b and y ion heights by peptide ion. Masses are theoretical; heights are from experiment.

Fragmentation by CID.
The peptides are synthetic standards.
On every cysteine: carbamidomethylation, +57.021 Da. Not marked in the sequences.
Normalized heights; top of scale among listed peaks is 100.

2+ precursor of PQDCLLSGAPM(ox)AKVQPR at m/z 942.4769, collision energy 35
> (272.172, 8) y(2)
> (341.146, 29) b(3)
> (400.230, 23) y(3)
> (499.299, 27) y(4)
> (501.176, 12) b(4)
> (507.282, 1) y(9)++
> (614.260, 22) b(5)
> (627.394, 22) y(5)
> (692.392, 3) y(13)++
> (693.331, 3) b(13)++
> (698.431, 18) y(6)
> (727.344, 33) b(6)
> (772.408, 78) y(14)++
> (806.895, 2) b(15)++
> (814.376, 19) b(7)
> (829.921, 29) y(15)++
> (845.466, 4) y(7)
> (855.421, 6) b(16)++
> (871.398, 9) b(8)
> (893.951, 16) y(16)++
> (1013.556, 25) y(9)
> (1039.488, 2) b(10)
> (1070.578, 70) y(10)
> (1157.609, 100) y(11)
> (1186.523, 2) b(11)
> (1257.560, 6) b(12)
> (1270.694, 46) y(12)
> (1383.778, 8) y(13)
> (1385.655, 13) b(13)
> (1484.724, 21) b(14)
> (1543.808, 7) y(14)
> (1612.782, 27) b(15)
> (1658.835, 6) y(15)
> (1709.835, 3) b(16)

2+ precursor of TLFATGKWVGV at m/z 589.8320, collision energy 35
> (175.108, 10) y(2)
> (215.139, 24) b(2)
> (274.176, 7) y(3)
> (323.190, 1) y(6)++
> (360.208, 1) b(7)++
> (362.207, 29) b(3)
> (409.232, 1) y(8)++
> (433.245, 20) b(4)
> (453.248, 5) b(8)++
> (460.255, 8) y(4)
> (482.766, 47) y(9)++
> (502.782, 24) b(9)++
> (531.293, 100) b(10)++
> (534.292, 28) b(5)
> (539.308, 6) y(10)++
> (591.314, 1) b(6)
> (645.372, 56) y(6)
> (719.409, 6) b(7)
> (746.420, 43) y(7)
> (817.457, 33) y(8)
> (905.488, 26) b(8)
> (964.525, 65) y(9)
> (1004.556, 86) b(9)
> (1061.578, 16) b(10)

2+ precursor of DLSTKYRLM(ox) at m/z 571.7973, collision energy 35
> (166.053, 1) y(1)
> (229.118, 13) b(2)
> (273.150, 1) b(5)++
> (279.137, 4) y(2)
> (316.150, 4) b(3)
> (363.702, 9) y(5)++
> (414.226, 17) y(6)++
> (417.198, 5) b(4)
> (432.732, 8) b(7)++
> (435.238, 16) y(3)
> (457.742, 73) y(7)++
> (489.274, 11) b(8)++
> (514.284, 100) y(8)++
> (545.293, 6) b(5)
> (598.302, 80) y(4)
> (708.356, 8) b(6)
> (726.397, 32) y(5)
> (827.444, 25) y(6)
> (864.457, 5) b(7)
> (914.476, 24) y(7)
> (977.541, 5) b(8)
> (1027.560, 1) y(8)

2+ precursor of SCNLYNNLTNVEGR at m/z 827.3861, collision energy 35
> (232.140, 3) y(2)
> (248.070, 6) b(2)
> (361.183, 43) y(3)
> (362.113, 12) b(3)
> (394.717, 1) y(7)++
> (460.251, 30) y(4)
> (475.197, 23) b(4)
> (508.760, 1) y(9)++
> (574.294, 51) y(5)
> (590.291, 4) y(10)++
> (638.260, 24) b(5)
> (646.833, 2) y(11)++
> (675.342, 82) y(6)
> (703.855, 16) y(12)++
> (752.303, 15) b(6)
> (783.870, 13) y(13)++
> (788.426, 39) y(7)
> (866.346, 7) b(7)
> (902.469, 38) y(8)
> (979.430, 22) b(8)
> (1016.512, 100) y(9)
> (1080.478, 10) b(9)
> (1179.575, 95) y(10)
> (1194.521, 19) b(10)
> (1292.659, 15) y(11)
> (1293.589, 39) b(11)
> (1406.702, 16) y(12)
> (1422.632, 26) b(12)
> (1479.653, 9) b(13)

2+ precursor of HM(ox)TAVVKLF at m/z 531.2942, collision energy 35
> (166.086, 3) y(1)
> (229.097, 1) b(4)++
> (279.170, 18) y(2)
> (285.102, 8) b(2)
> (303.205, 1) y(5)++
> (328.165, 1) b(6)++
> (386.149, 1) b(3)
> (389.247, 1) y(7)++
> (392.213, 4) b(7)++
> (407.265, 25) y(3)
> (448.755, 100) b(8)++
> (457.186, 7) b(4)
> (462.765, 2) y(8)++
> (506.334, 5) y(4)
> (556.255, 13) b(5)
> (605.402, 2) y(5)
> (655.323, 40) b(6)
> (676.439, 3) y(6)
> (777.487, 13) y(7)
> (783.418, 30) b(7)
> (896.502, 2) b(8)
> (924.522, 7) y(8)

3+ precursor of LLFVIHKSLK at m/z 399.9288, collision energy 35
> (147.113, 1) y(1)
> (174.118, 1) y(3)++
> (227.175, 20) b(2)
> (238.166, 1) y(4)++
> (306.695, 1) y(5)++
> (347.229, 3) y(3)
> (362.231, 1) b(6)++
> (363.237, 1) y(6)++
> (374.244, 1) b(3)
> (412.771, 3) y(7)++
> (426.279, 1) b(7)++
> (473.312, 1) b(4)
> (475.324, 1) y(4)
> (486.305, 100) y(8)++
> (526.337, 2) b(9)++
> (542.847, 22) y(9)++
> (586.396, 1) b(5)
> (612.383, 1) y(5)
> (723.455, 1) b(6)
> (725.467, 1) y(6)
> (824.535, 1) y(7)
> (938.582, 1) b(8)

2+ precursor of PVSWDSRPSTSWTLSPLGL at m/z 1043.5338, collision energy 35
> (302.207, 3) y(3)
> (399.260, 51) y(4)
> (470.240, 8) b(4)
> (486.292, 37) y(5)
> (557.270, 6) b(10)++
> (585.267, 22) b(5)
> (599.376, 9) y(6)
> (672.299, 4) b(6)
> (700.424, 11) y(7)
> (744.349, 13) b(13)++
> (751.404, 9) y(14)++
> (800.891, 8) b(14)++
> (828.400, 59) b(7)
> (844.407, 32) b(15)++
> (886.503, 19) y(8)
> (892.934, 16) b(16)++
> (901.957, 7) y(16)++
> (925.453, 24) b(8)
> (945.473, 29) y(17)++
> (949.476, 68) b(17)++
> (973.535, 18) y(9)
> (977.987, 79) b(18)++
> (1012.485, 39) b(9)
> (1074.583, 5) y(10)
> (1113.532, 15) b(10)
> (1161.615, 7) y(11)
> (1200.564, 20) b(11)
> (1258.668, 50) y(12)
> (1386.644, 36) b(12)
> (1414.769, 6) y(13)
> (1487.691, 24) b(13)
> (1501.801, 39) y(14)
> (1600.775, 63) b(14)
> (1616.828, 9) y(15)
> (1687.807, 100) b(15)
> (1784.860, 1) b(16)
> (1802.907, 4) y(16)
> (1889.939, 4) y(17)
> (1954.966, 1) b(18)
> (1989.008, 1) y(18)

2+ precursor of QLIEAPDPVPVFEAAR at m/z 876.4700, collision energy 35
> (246.156, 1) y(2)
> (317.193, 1) y(3)
> (355.234, 4) b(3)
> (444.751, 1) y(8)++
> (446.236, 2) y(4)
> (484.277, 3) b(4)
> (493.277, 1) y(9)++
> (555.314, 14) b(5)
> (593.304, 4) y(5)
> (599.317, 5) y(11)++
> (634.835, 5) y(12)++
> (652.366, 1) b(6)
> (692.373, 1) y(6)
> (699.357, 1) y(13)++
> (755.899, 6) y(14)++
> (767.393, 3) b(7)
> (789.425, 22) y(7)
> (812.441, 1) y(15)++
> (864.446, 1) b(8)
> (888.494, 1) y(8)
> (963.515, 6) b(9)
> (985.547, 15) y(9)
> (1100.573, 2) y(10)
> (1159.636, 2) b(11)
> (1197.626, 100) y(11)
> (1268.663, 14) y(12)
> (1306.704, 1) b(12)
> (1397.706, 10) y(13)
> (1435.747, 2) b(13)
> (1506.784, 1) b(14)
> (1510.790, 4) y(14)
> (1577.821, 1) b(15)
> (1623.874, 1) y(15)

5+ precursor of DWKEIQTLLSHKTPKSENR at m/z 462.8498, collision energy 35
> (145.085, 1) y(2)++
> (175.119, 1) y(1)
> (244.133, 1) y(6)+++
> (253.122, 3) y(4)++
> (277.815, 1) y(7)+++
> (280.129, 1) b(4)++
> (289.162, 6) y(2)
> (302.114, 25) b(2)
> (317.169, 1) y(5)++
> (320.514, 3) y(8)+++
> (336.671, 4) b(5)++
> (365.696, 6) y(6)++
> (366.200, 6) y(9)+++
> (395.211, 8) y(10)+++
> (400.701, 30) b(6)++
> (416.220, 9) y(7)++
> (418.204, 2) y(3)
> (430.208, 7) b(3)
> (432.905, 89) y(11)+++
> (451.224, 9) b(7)++
> (451.238, 9) b(11)+++
> (470.600, 9) y(12)+++
> (480.267, 4) y(8)++
> (504.283, 100) y(13)+++
> (507.766, 5) b(8)++
> (527.619, 2) b(13)+++
> (546.969, 52) y(14)+++
> (548.797, 6) y(9)++
> (559.251, 13) b(4)
> (559.970, 6) b(14)+++
> (592.313, 8) y(10)++
> (602.668, 3) b(15)+++
> (607.824, 4) b(10)++
> (627.678, 7) y(16)+++
> (633.331, 1) y(5)
> (648.855, 12) y(11)++
> (670.376, 7) y(17)+++
> (672.335, 9) b(5)
> (674.693, 1) b(17)+++
> (676.354, 1) b(11)++
> (705.397, 2) y(12)++
> (730.384, 1) y(6)
> (732.403, 1) y(18)+++
> (740.401, 1) b(12)++
> (800.394, 2) b(6)
> (831.432, 1) y(7)
> (839.452, 1) b(14)++
> (901.441, 1) b(7)
> (903.499, 1) b(15)++
> (959.527, 1) y(8)
> (1014.525, 1) b(8)

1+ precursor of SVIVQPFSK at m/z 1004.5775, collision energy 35
> (300.192, 3) b(3)
> (381.213, 6) y(3)
> (399.260, 4) b(4)
> (478.266, 100) y(4)
> (527.319, 2) b(5)
> (606.325, 6) y(5)
> (624.372, 1) b(6)
> (705.393, 20) y(6)
> (771.440, 3) b(7)
> (818.477, 11) y(7)
> (858.472, 4) b(8)
> (917.545, 1) y(8)